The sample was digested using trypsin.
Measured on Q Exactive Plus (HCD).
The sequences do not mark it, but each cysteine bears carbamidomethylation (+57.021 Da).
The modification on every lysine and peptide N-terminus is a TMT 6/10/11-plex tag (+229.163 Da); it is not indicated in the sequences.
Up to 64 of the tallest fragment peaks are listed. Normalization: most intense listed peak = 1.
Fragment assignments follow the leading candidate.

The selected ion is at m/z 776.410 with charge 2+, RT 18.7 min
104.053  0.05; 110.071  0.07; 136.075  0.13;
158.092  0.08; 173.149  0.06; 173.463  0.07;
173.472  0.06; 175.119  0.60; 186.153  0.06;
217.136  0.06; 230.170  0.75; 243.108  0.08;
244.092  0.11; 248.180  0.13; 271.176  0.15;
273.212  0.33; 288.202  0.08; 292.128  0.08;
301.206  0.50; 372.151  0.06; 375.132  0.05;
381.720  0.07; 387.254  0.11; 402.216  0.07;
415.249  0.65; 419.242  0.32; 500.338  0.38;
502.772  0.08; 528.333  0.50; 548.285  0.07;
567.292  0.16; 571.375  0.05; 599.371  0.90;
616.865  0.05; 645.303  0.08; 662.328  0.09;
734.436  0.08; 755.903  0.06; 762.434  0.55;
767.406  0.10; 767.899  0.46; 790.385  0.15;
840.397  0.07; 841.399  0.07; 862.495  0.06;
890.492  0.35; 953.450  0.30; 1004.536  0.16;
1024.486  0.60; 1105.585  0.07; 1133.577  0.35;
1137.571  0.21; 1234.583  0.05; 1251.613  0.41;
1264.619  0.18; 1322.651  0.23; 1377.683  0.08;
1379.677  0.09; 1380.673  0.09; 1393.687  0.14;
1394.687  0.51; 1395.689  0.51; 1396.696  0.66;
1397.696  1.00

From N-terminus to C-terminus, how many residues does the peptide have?
A total of 11 residues.

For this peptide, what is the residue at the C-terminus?
R (arginine).

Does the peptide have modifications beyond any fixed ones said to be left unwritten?
None.

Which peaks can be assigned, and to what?
175.12 [y1 +R]; 288.20 [y2 +I]; 419.24 [y3 +M]; 548.29 [y4 +E]; 662.33 [y5 +N]; 790.39 [y6 +Q]; 953.45 [y7 +Y]; 1024.49 [y8 +A]; 1137.57 [y9 +I]; 1251.61 [y10 +N]; 301.21 [b1 +A]; 415.25 [b2 +N]; 528.33 [b3 +I]; 599.37 [b4 +A]; 762.43 [b5 +Y]; 890.49 [b6 +Q]; 1004.54 [b7 +N]; 1133.58 [b8 +E]; 1264.62 [b9 +M]; 158.09 [y1-NH3]; 271.18 [y2-NH3]; 402.22 [y3-NH3]; 645.30 [y5-NH3]; 1234.58 [y10-NH3]; 273.21 [a1]; 387.25 [a2]; 500.34 [a3]; 571.38 [a4]; 734.44 [a5]; 862.50 [a6]; 1105.59 [a8]; 767.41 [p-H2O²⁺]; 767.90 [p-NH3²⁺]; 243.11 [internal-QN]; 244.09 [internal-NE]; 292.13 [internal-YQ]; 372.15 [internal-QNE]; 375.13 [internal-NEM]; 104.05 [Imm-M]; 136.08 [Imm-Y]; 230.17 [tag ion]

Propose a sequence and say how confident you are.
ANIAYQNEMIR [confident]

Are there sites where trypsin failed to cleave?
Missed cleavages: none.